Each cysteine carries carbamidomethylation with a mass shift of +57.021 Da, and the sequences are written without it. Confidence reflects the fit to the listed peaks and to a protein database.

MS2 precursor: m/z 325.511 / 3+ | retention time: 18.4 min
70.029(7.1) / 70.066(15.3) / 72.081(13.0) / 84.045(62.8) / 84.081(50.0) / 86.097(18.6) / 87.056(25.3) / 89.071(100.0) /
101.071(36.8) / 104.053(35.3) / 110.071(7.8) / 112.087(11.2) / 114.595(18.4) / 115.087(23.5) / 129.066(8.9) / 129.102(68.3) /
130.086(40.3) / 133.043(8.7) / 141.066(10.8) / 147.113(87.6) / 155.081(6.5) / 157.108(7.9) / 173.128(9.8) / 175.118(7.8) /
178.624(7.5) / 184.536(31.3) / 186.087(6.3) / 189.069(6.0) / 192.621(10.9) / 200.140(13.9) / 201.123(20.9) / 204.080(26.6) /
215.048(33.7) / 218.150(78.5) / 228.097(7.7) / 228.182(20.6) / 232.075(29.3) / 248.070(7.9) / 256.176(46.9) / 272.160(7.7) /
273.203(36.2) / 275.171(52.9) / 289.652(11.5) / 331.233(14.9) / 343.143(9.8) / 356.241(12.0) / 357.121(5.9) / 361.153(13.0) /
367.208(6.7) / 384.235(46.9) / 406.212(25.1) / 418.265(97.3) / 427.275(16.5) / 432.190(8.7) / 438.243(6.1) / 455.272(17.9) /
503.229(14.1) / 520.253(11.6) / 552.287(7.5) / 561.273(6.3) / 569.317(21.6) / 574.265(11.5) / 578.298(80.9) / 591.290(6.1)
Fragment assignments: [(147.113, "y1 +K"), (218.150, "y2 +A"), (275.171, "y3 +G"), (406.212, "y4 +M"), (520.253, "y5 +N"), (591.290, "y6 +A"), (256.176, "b2 +RV"), (384.235, "b3 +Q"), (192.621, "b3++"), (455.272, "b4 +A"), (569.317, "b5 +N"), (129.102, "y1-H2O"), (130.086, "y1-NH3"), (200.140, "y2-H2O"), (201.123, "y2-NH3"), (503.229, "y5-NH3"), (574.265, "y6-NH3"), (367.208, "b3-NH3"), (438.243, "b4-NH3"), (552.287, "b5-NH3"), (228.182, "a2"), (356.241, "a3"), (427.275, "a4"), (72.081, "imm. V"), (84.045, "imm. Q-NH3"), (84.081, "imm. K-NH3"), (87.056, "imm. N"), (101.071, "imm. Q"), (104.053, "imm. M"), (112.087, "imm. R-NH3")]
Proposed peptide: RVQANMGAK
Certainty: 99%
Next best: n/a
Elemental formula: C39H71N15O12S
Theoretical neutral mass: 973.5127 Da
Cleavages seen: 7 of 8
Observed mass: 973.511 Da

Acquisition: The sample under study is from Homo sapiens. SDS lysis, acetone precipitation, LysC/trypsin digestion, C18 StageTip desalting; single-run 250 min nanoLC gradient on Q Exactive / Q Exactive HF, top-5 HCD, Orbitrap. The digesting enzyme was trypsin. Fragmentation method: HCD.